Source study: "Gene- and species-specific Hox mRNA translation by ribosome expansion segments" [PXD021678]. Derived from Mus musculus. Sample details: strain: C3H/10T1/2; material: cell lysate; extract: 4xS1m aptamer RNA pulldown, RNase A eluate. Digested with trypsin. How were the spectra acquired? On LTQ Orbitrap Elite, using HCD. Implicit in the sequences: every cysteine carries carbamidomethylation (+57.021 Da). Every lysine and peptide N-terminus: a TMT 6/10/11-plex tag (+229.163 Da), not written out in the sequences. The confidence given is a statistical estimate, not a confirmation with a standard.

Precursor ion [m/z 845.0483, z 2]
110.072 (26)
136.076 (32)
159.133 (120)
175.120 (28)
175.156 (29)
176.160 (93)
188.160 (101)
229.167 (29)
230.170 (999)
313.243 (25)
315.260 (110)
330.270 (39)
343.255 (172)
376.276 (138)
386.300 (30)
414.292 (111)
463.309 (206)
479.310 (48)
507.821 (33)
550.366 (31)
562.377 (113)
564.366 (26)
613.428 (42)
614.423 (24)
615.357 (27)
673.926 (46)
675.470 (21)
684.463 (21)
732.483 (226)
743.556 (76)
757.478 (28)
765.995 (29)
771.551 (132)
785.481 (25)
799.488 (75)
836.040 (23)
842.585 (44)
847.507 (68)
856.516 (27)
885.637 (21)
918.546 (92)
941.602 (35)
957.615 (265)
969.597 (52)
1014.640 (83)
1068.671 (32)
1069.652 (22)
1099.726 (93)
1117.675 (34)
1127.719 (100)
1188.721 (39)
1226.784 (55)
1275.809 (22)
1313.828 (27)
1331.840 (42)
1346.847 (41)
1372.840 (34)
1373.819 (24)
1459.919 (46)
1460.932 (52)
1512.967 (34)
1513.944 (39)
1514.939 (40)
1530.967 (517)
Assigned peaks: 376.276 [y1], 463.309 [y2], 562.377 [y3], 732.483 [y5], 847.507 [y6], 918.546 [y7], 1275.809 [y8], 1346.847 [y9], 673.926 [y9^2], 343.255 [b1], 414.292 [b2], 771.551 [b3], 842.585 [b4], 957.615 [b5], 479.310 [b5^2], 1014.640 [b6], 507.821 [b6^2], 1127.719 [b7], 564.366 [b7^2], 1226.784 [b8], 1313.828 [b9], 315.260 [a1], 386.300 [a2], 743.556 [a3], 1099.726 [a7], 836.040 [precursor-H2O^2], 230.170 [tag ion]
Suggested sequence: LAKADGIVSK - firm
Mods: only the fixed ones | Formula: C68[13C]12H140N15[15N]3O20 | Monoisotopic mass: 1688.0805 Da | Intensity explained: 64% | Bonds covered: 9 of 9 | Observed mass: 1688.082 Da